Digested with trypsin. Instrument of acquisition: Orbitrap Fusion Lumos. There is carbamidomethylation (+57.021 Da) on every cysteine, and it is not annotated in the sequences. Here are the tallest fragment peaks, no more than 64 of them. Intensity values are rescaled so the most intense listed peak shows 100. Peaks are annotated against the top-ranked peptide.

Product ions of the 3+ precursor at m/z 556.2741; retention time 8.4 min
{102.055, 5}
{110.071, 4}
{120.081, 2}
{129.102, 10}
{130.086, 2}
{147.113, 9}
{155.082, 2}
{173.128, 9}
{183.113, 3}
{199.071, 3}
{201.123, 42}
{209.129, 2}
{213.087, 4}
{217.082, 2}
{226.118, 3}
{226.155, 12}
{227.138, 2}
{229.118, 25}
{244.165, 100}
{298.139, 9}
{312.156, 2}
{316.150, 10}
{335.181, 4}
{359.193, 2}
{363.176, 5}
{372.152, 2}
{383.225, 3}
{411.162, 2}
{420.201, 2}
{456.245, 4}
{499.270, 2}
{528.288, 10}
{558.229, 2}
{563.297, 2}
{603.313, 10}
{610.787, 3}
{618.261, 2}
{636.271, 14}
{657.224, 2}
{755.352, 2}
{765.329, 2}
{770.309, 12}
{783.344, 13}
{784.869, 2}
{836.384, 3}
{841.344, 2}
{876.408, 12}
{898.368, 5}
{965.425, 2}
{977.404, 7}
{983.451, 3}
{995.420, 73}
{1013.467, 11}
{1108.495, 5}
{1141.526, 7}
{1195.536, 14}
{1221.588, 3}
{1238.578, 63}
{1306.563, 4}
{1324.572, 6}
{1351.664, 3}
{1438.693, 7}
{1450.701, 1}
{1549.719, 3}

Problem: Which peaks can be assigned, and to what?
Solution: 147.113 [y1], 244.165 [y2], 359.193 [y3], 456.245 [y4], 603.313 [y5], 876.408 [y8], 1013.467 [y9], 1141.526 [y11], 1238.578 [y12], 1351.664 [y13], 1438.693 [y14], 229.118 [b2], 316.150 [b3], 129.102 [y1-H2O], 130.086 [y1-NH3], 226.155 [y2-H2O], 227.138 [y2-NH3], 610.787 [y12-H2O^2], 1549.719 [y15-H2O], 298.139 [b3-H2O], 201.123 [a2], 155.082 [PG internal], 199.071 [ES-H2O internal], 213.087 [PD internal], 217.082 [ES internal], 226.118 [PGA internal], 363.176 [PGAH internal], 411.162 [HGTD internal], 420.201 [PGAHG internal], 102.055 [Imm-E], 110.071 [Imm-H], 120.081 [Imm-F]

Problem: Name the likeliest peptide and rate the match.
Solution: VESLPGAHGTDFPDPK
How sure: 99%

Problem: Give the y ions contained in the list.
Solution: y1, y2, y3, y4, y5, y8, y9, y11, y12, y13 and y14.

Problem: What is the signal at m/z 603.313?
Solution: m/z 603.313 is identified as y5, representing the last 5 residues (FPDPK), charge 1+.